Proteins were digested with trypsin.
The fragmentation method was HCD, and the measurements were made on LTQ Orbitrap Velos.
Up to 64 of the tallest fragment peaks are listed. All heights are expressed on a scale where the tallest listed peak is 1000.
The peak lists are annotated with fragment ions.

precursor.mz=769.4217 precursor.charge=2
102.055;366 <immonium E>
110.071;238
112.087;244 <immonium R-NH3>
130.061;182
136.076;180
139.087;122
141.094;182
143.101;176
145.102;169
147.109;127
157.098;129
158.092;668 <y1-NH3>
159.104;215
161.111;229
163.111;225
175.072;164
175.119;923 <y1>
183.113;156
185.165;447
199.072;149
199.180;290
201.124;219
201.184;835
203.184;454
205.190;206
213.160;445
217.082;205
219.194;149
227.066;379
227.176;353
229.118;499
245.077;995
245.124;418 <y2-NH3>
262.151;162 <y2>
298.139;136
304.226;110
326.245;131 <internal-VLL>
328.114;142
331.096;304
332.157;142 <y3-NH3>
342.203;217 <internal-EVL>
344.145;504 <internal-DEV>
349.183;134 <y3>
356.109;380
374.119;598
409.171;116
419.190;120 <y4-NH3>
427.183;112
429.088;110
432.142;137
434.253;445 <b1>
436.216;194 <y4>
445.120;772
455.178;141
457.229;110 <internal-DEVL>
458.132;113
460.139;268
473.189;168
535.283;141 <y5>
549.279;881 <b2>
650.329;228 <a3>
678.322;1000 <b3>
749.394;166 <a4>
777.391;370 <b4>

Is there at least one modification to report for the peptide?
Yes, an iTRAQ 8-plex tag on the N-terminus.

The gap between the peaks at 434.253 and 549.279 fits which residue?
The gap is 115.026, which matches aspartate (D), residue mass 115.027.

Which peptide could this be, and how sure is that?
[iTRAQ8plex]-EDEVLLVSSSR
Probability: 99%